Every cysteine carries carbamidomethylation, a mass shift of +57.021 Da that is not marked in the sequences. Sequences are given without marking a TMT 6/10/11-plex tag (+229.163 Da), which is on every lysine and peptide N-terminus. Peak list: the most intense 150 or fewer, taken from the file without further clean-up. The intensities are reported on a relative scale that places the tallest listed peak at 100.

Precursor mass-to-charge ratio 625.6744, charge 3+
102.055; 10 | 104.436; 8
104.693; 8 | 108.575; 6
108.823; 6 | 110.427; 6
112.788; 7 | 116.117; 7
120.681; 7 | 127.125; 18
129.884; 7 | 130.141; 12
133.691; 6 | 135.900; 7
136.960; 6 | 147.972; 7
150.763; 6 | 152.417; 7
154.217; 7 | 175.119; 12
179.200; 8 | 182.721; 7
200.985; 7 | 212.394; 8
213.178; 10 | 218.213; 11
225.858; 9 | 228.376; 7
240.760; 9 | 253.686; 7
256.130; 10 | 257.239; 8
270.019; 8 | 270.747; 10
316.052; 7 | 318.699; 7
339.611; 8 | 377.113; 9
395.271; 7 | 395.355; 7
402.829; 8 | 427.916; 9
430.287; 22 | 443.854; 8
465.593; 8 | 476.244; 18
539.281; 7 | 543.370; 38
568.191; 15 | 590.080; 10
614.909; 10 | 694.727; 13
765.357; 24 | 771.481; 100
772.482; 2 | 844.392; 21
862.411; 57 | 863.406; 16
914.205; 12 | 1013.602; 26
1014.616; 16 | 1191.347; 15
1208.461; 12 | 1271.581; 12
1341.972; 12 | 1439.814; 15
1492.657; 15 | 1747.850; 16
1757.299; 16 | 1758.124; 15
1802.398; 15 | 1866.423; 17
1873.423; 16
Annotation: 175.119: y1+, 476.244: y4+, 765.357: y7+, 862.411: y8+, 430.287: b2+, 543.370: b3+, 771.481: b5+, 1013.602: b7+, 844.392: y8-H2O+, 256.130: int(PGT), 102.055: imm(E), 127.125: reporter, 130.141: reporter, 772.482: b5+ isotope
Candidate peptides:
#1 SILIDLEPGTMDSVR (confident, 99%)
Modified residues: only the fixed ones; Formula: C78[13C]4H140N19[15N]O27S; Calculated mass: 1874.0022 Da; Intensity explained: 39%; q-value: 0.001; Protein match: Tubulin beta chain (MGAL_10B069054, A0A8B6BWE2); Taxon: Mytilus galloprovincialis; Residues the ladder does not order: S1-I2, I4-D5, L6-E7, G9-M11, D12-V14

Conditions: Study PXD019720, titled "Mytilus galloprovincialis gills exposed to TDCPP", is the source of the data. In terms of species, the sample is from Mytilus galloprovincialis. Sample conditions: run type: fraction series; material: gills; mixed conditions: control, solvent control (acetone) and TDCPP 10 µg/L at 7 and 28 days; extract: high pH reversed-phase peptide fraction; fraction: fraction 4. Proteins were cut into peptides with trypsin. Mass spectrometer: LTQ Orbitrap Elite.